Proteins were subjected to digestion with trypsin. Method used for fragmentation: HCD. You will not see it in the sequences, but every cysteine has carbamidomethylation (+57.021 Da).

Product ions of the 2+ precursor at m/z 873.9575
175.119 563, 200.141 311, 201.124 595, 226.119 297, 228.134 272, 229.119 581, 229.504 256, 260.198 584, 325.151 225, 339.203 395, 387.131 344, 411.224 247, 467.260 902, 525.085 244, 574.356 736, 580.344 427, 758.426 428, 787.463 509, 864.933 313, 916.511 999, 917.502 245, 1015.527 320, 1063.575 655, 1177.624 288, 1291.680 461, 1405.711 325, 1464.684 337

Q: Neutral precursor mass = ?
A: Using (m/z − 1.00728) × 2, the mass is 1745.900 Da.

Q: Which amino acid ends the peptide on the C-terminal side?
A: That is lysine (K).

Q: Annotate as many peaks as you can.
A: y2 +IK 260.20; y5 +NSI 574.36; y7 +NV 787.46; y8 +E 916.51; y9 +F 1063.58; y10 +N 1177.62; y11 +N 1291.68; y12 +N 1405.71; b2 +LD 229.12; a2 201.12; int. IN-CO 200.14; int. IN 228.13

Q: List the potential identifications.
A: LDINNNFENVNSIIK
Certainty: 99%

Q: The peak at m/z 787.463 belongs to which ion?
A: m/z 787.463 is identified as y7, representing the last 7 residues (NVNSIIK), charge 1+.

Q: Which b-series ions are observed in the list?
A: b2.